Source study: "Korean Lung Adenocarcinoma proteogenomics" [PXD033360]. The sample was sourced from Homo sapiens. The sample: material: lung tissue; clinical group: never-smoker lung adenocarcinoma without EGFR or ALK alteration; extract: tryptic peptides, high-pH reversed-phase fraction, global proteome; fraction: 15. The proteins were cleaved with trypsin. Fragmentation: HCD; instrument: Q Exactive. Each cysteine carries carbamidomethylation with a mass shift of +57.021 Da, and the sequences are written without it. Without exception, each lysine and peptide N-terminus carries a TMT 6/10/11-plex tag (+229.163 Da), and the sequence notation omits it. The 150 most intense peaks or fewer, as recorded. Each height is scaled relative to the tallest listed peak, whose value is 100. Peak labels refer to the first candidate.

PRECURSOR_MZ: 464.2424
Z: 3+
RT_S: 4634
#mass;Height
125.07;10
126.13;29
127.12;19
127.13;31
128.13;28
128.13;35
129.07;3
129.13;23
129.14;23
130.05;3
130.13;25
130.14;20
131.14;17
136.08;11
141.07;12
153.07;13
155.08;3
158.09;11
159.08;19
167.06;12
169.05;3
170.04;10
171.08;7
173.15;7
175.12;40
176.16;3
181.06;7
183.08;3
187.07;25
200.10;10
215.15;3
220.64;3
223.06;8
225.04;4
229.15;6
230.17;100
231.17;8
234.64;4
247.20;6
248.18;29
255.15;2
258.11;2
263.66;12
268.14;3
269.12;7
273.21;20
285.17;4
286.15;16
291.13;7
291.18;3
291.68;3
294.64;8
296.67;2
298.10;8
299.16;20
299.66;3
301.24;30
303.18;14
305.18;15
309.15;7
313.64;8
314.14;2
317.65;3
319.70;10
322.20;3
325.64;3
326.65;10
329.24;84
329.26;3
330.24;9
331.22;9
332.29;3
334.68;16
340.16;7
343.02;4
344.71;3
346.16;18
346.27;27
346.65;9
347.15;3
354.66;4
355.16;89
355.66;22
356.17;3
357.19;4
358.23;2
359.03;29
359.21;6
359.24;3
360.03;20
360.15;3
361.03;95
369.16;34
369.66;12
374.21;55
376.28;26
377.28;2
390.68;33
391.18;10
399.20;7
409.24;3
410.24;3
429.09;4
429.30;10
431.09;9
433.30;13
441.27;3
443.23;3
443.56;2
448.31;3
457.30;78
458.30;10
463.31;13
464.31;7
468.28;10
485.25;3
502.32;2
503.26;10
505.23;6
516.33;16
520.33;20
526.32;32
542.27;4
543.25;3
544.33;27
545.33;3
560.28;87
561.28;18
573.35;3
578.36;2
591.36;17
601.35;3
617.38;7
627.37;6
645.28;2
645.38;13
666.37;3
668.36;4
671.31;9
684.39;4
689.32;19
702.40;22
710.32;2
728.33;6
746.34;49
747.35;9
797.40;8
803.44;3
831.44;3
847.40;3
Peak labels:
- 175.12: y1 +R
- 303.18: y2 +Q
- 374.21: y3 +A
- 503.26: y4 +E
- 560.28: y5 +G
- 689.32: y6 +E
- 746.34: y7 +G
- 847.40: y8 +T
- 329.24: b1 +V
- 457.30: b2 +Q
- 544.33: b3 +S
- 645.38: b4 +T
- 702.40: b5 +G
- 831.44: b6 +E
- 158.09: y1-NH3
- 285.17: y2-H2O
- 286.15: y2-NH3
- 357.19: y3-NH3
- 485.25: y4-H2O
- 542.27: y5-H2O
- 543.25: y5-NH3
- 671.31: y6-H2O
- 728.33: y7-H2O
- 526.32: b3-H2O
- 627.37: b4-H2O
- 684.39: b5-H2O
- 301.24: a1
- 429.30: a2
- 516.33: a3
- 617.38: a4
- 803.44: a6
- 258.11: internal GEA
- 230.17: cleaved tag
- 126.13: reporter
- 127.12: reporter
- 127.13: reporter
- 128.13: reporter
- 128.13: reporter
- 129.13: reporter
- 129.14: reporter
- 130.13: reporter
- 130.14: reporter
- 131.14: reporter
- 231.17: cleaved tag M+1
- 330.24: b1 M+1
- 458.30: b2 M+1
- 545.33: b3 M+1
- 561.28: y5 M+1
- 747.35: y7 M+1
Best candidate: VQSTGEGEAQR
Estimated confidence: firm
Molecular formula: C53[13C]4H96N17[15N]O22
Mass error: +0.2 ppm
Share of listed intensity explained: 51%
Cleavages seen: 10 of 10
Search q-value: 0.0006
Protein's organism: Homo sapiens
Neutral mass: 1389.705 Da